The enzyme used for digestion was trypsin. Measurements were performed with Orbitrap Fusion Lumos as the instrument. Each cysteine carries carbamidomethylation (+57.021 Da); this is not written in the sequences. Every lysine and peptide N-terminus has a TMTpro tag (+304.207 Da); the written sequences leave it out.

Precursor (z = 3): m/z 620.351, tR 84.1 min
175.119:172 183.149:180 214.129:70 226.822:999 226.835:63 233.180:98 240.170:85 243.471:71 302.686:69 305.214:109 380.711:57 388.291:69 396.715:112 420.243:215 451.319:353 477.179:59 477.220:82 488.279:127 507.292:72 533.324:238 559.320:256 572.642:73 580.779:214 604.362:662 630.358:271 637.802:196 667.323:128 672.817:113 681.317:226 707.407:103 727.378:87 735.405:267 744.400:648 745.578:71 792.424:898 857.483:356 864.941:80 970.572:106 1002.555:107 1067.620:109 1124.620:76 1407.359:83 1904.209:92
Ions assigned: 175.12 y1 | 305.21 cleaved tag | 420.24 b1 | 488.28 y4 | 533.32 b2 | 559.32 y5 | 604.36 b3 | 630.36 y6 | 707.41 a4 | 727.38 y7-NH3 | 735.41 b4 | 744.40 y7 | 792.42 b5 | 857.48 y8 | 970.57 y9 | 1002.56 b7 | 1067.62 y10
Match: DIAMGPLINAAALER (prob. 99%)
Calculated mass: 1858.0307 Da | Share of listed intensity explained: 56% | Cleavages seen: 12 of 14 | Observed mass: 1858.031 Da | Residues the ladder does not order: A12-E14